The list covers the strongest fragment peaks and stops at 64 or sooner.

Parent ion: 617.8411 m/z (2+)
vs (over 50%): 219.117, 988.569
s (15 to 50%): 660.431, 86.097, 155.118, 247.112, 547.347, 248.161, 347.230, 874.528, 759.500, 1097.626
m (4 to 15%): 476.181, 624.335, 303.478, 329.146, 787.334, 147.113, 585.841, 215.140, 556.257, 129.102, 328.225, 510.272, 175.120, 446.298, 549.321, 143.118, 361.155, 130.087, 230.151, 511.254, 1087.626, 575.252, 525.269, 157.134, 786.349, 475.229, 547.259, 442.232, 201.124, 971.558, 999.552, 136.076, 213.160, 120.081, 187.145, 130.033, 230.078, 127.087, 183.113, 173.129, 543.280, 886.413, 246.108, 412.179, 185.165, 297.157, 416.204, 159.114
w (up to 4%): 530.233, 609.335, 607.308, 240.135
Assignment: M[Oxidation]VNDVITVVTK [secure, 99%]
Formula: C53H95N13O18S
Theoretical neutral mass: 1233.6639 Da
Mass error: +3.1 ppm
Explained intensity: 70%
Cleavages seen: 9 of 10
Identified fragments:
m/z 147.113: y1
m/z 248.161: y2
m/z 347.230: y3
m/z 446.298: y4
m/z 547.347: y5
m/z 660.431: y6
m/z 759.500: y7
m/z 874.528: y8
m/z 988.569: y9
m/z 247.112: b2
m/z 361.155: b3
m/z 476.181: b4
m/z 575.252: b5
m/z 129.102: y1-H2O
m/z 130.087: y1-NH3
m/z 230.151: y2-H2O
m/z 183.113: b2-CH4SO
m/z 297.157: b3-CH4SO
m/z 511.254: b5-CH4SO
m/z 624.335: b6-CH4SO
m/z 219.117: a2
m/z 547.259: a5
m/z 585.841: p-CH4SO++
m/z 173.129: int(TV-CO)
m/z 185.165: int(VI-CO)
m/z 187.145: int(IT-CO)
m/z 201.124: int(TV)
m/z 213.160: int(VI)
m/z 215.140: int(IT)
m/z 230.078: int(ND)
m/z 329.146: int(VND)
m/z 442.232: int(NDVI)
m/z 86.097: imm(L/I)

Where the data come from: Sample source (organism): Drosophila melanogaster. Sample details: material: cultured cells; medium: Schneider's Drosophila medium; time: 48 h. Digest: trypsin. Spectra were acquired by HCD fragmentation; the instrument was Q Exactive HF.